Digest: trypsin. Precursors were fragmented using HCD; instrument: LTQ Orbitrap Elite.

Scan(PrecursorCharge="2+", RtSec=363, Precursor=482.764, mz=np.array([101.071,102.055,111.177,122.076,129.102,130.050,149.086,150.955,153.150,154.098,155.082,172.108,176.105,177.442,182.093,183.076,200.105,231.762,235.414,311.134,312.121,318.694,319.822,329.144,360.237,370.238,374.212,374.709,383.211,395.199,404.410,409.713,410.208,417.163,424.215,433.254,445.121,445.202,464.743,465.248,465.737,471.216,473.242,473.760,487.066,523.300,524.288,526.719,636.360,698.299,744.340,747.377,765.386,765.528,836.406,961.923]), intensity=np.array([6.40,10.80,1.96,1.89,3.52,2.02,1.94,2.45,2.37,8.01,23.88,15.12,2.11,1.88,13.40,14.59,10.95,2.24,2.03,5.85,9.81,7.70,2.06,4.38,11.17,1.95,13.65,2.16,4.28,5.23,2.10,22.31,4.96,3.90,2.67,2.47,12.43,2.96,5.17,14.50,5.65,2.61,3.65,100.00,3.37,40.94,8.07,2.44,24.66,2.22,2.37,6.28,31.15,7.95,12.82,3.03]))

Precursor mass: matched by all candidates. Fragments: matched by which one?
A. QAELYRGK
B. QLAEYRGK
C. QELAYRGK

Choice A (QAELYRGK). Count the b and y ions that match: 7 for A, 3 for B and 3 for C.

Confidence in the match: 99%
Interpreted peaks: 360.237 (y3); 523.300 (y4); 318.694 (y5^2); 383.211 (y6^2); 200.105 (b2); 329.144 (b3); 409.713 (b7^2); 129.102 (y1-H2O); 374.212 (y6-H2O^2); 374.709 (y6-NH3^2); 410.208 (y7-NH3^2); 182.093 (b2-H2O); 183.076 (b2-NH3); 311.134 (b3-H2O); 312.121 (b3-NH3); 424.215 (b4-H2O); 101.071 (a1); 172.108 (a2); 473.760 (precursor-H2O^2); 433.254 (internal-LYR); 102.055 (imm(E))